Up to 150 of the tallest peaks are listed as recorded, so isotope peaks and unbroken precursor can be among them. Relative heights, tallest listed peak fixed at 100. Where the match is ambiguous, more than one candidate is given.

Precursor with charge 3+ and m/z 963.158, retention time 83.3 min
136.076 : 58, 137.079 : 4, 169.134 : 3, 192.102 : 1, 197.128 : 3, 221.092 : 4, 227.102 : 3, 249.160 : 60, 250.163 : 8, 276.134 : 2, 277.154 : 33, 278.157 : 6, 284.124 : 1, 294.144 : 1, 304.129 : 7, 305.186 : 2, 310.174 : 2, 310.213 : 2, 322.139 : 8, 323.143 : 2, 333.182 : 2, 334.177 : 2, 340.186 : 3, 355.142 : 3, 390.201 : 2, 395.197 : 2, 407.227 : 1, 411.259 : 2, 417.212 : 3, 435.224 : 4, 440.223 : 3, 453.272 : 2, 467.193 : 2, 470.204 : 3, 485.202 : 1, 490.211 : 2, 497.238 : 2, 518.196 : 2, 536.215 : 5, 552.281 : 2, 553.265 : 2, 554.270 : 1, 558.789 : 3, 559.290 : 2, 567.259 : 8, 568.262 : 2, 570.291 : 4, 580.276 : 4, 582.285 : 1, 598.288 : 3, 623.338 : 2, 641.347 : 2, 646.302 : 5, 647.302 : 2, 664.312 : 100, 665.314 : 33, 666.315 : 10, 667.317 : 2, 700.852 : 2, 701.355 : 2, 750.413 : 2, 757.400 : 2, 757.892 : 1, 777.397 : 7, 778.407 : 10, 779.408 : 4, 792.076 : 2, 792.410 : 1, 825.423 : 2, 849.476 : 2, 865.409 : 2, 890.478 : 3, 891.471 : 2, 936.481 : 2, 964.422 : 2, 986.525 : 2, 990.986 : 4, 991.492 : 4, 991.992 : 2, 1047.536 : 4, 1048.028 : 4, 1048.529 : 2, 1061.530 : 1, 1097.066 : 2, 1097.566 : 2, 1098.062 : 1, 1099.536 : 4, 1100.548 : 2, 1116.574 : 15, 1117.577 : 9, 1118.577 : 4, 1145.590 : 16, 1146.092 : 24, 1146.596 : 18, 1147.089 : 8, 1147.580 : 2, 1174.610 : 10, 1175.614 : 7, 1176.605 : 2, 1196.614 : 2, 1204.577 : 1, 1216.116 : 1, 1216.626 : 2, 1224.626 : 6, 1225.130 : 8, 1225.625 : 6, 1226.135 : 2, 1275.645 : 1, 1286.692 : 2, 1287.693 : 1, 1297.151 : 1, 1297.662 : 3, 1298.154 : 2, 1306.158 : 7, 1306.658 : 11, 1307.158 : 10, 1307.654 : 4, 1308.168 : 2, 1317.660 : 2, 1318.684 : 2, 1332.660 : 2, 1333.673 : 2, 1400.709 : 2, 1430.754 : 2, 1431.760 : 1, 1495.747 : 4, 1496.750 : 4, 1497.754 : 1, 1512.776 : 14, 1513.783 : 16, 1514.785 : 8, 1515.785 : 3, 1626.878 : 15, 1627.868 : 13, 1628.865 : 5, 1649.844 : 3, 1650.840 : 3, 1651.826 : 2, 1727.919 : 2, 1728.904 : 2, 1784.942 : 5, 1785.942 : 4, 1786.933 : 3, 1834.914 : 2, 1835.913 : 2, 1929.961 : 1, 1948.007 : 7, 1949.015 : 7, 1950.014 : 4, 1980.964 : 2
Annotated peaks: [(310.174, "y2"), (470.204, "y3"), (567.259, "y4"), (664.312, "y5"), (777.397, "y6"), (890.478, "y7"), (1116.574, "y9"), (558.789, "y9²⁺"), (1512.776, "y13"), (1649.844, "y14"), (825.423, "y14²⁺"), (1980.964, "y17"), (990.986, "y17²⁺"), (1047.536, "y18²⁺"), (1097.066, "y19²⁺"), (1145.590, "y20²⁺"), (1224.626, "y22²⁺"), (1306.158, "y23²⁺"), (277.154, "b2"), (440.223, "b3"), (497.238, "b4"), (598.288, "b5"), (1099.536, "y9-NH3"), (1495.747, "y13-NH3"), (1297.151, "y23-H2O²⁺"), (580.276, "b5-H2O"), (249.160, "a2"), (570.291, "a5"), (169.134, "PV-CO internal"), (197.128, "PV internal"), (221.092, "YG internal"), (227.102, "PE internal"), (304.129, "YGT-H2O internal"), (310.213, "PVI internal"), (322.139, "YGT internal"), (334.177, "LYG internal"), (340.186, "PEI internal"), (355.142, "PPC(cam) internal"), (411.259, "TPVI internal"), (435.224, "LYGT internal"), (453.272, "PEII internal"), (641.347, "PVITTE internal"), (136.076, "imm Y"), (137.079, "imm Y iso1"), (250.163, "a2 iso1"), (278.157, "b2 iso1"), (323.143, "YGT internal iso1"), (559.290, "y9²⁺ iso1"), (568.262, "y4 iso1"), (665.314, "y5 iso1"), (666.315, "y5 iso2"), (667.317, "y5 iso3"), (991.492, "y17²⁺ iso1"), (991.992, "y17²⁺ iso2"), (1097.566, "y19²⁺ iso1"), (1098.062, "y19²⁺ iso2"), (1100.548, "y9-NH3 iso1"), (1117.577, "y9 iso1"), (1118.577, "y9 iso2"), (1146.092, "y20²⁺ iso1"), (1146.596, "y20²⁺ iso2"), (1147.089, "y20²⁺ iso3"), (1225.130, "y22²⁺ iso1"), (1225.625, "y22²⁺ iso2"), (1226.135, "y22²⁺ iso3"), (1297.662, "y23-H2O²⁺ iso1"), (1298.154, "y23-H2O²⁺ iso2"), (1306.658, "y23²⁺ iso1"), (1307.158, "y23²⁺ iso2"), (1307.654, "y23²⁺ iso3"), (1496.750, "y13-NH3 iso1"), (1497.754, "y13-NH3 iso2"), (1513.783, "y13 iso1"), (1514.785, "y13 iso2"), (1515.785, "y13 iso3"), (1650.840, "y14 iso1")]
Candidate peptides:
#1 YLYGTPVITTEHPE(me)GVPEIIPPC(cam)YK [moderate]

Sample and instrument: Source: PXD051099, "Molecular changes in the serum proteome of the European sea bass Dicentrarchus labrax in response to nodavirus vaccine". The sample is from Dicentrarchus labrax. Sample conditions: material: blood serum. Digested with trypsin. The instrument was Orbitrap Exploris 480.